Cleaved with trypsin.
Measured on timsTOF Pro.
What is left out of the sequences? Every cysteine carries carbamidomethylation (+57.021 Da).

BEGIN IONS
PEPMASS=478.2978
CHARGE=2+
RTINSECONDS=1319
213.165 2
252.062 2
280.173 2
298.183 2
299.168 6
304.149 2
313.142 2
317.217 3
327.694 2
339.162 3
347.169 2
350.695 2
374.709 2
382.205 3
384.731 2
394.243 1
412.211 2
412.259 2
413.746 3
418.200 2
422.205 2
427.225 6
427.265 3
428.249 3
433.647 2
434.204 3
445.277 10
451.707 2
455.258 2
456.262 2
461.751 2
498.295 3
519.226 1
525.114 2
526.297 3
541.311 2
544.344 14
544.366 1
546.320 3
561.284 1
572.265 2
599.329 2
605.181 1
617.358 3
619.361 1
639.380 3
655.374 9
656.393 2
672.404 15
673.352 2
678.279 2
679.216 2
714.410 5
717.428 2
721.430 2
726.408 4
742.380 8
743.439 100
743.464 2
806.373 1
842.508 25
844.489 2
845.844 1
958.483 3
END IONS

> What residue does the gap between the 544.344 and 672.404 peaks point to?
The peaks are 128.060 apart, matching glutamine (Q) with residue mass 128.059.

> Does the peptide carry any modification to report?
No.

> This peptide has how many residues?
Length: 9 residues.

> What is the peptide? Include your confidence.
IVAQVQVAK, 0.99

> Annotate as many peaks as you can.
317.217 [y(3) +VAK], 445.277 [y(4) +Q], 544.344 [y(5) +V], 672.404 [y(6) +Q], 743.439 [y(7) +A], 842.508 [y(8) +V], 412.259 [b(4)], 639.380 [b(6) +VQ], 427.265 [y(4)-18], 428.249 [y(4)-17], 655.374 [y(6)-17], 726.408 [y(7)-17], 394.243 [b(4)-18], 721.430 [b(7)-17], 299.168 [internal VAQ], 455.258 [internal QVQV]